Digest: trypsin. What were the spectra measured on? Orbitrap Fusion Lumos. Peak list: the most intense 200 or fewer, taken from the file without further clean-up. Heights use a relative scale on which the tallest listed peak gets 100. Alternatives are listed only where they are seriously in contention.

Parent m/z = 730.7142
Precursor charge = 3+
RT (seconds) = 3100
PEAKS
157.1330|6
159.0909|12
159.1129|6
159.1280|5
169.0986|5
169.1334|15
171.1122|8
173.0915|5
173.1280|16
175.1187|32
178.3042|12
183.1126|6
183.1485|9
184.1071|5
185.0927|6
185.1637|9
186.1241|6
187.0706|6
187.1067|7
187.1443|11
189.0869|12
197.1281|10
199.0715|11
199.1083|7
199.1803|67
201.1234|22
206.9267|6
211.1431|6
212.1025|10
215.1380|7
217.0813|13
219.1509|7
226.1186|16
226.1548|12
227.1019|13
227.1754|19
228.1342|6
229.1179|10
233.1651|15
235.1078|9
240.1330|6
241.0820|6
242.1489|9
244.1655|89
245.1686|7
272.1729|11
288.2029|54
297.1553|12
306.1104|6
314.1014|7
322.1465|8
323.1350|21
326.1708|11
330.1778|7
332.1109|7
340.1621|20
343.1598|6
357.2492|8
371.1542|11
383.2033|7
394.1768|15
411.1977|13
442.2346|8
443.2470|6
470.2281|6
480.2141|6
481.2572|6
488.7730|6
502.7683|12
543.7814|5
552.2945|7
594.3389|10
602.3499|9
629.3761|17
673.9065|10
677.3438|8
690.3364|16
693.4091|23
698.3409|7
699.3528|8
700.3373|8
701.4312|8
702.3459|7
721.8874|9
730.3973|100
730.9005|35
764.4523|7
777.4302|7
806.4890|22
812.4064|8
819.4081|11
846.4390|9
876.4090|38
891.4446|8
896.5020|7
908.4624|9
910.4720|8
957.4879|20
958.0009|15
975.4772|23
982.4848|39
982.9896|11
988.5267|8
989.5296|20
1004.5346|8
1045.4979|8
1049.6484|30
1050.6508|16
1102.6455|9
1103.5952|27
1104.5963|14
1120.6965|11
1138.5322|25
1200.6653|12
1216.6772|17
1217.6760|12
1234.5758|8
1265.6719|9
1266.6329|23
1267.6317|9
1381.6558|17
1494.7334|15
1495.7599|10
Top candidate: IISGPEVLN(deam)KYVGESEAN(deam)IR
Estimated probability: 0.98
Chemical formula: C96H156N24O34
Monoisotopic mass: 2189.1216 Da
Precursor mass error: -0.4 ppm
Cleavages seen: 11 of 19
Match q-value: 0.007
Observed mass: 2189.121 Da
Stretches of unproven order: S3-G4, P5-V7, G13-E14, S15-N18
Assignments:
y1	175.1187
a2	199.1803
b2	227.1754
y2	288.2029
int. PEV	326.1708
int. SGPE	371.1542
y6	690.3364
y8	876.4090
y16^2+	910.4720
y9	975.4772
y18^2+	982.4848
y18^2+ iso1	982.9896
y10	1138.5322
y11	1266.6329
y11 iso1	1267.6317
y12	1381.6558
y13	1494.7334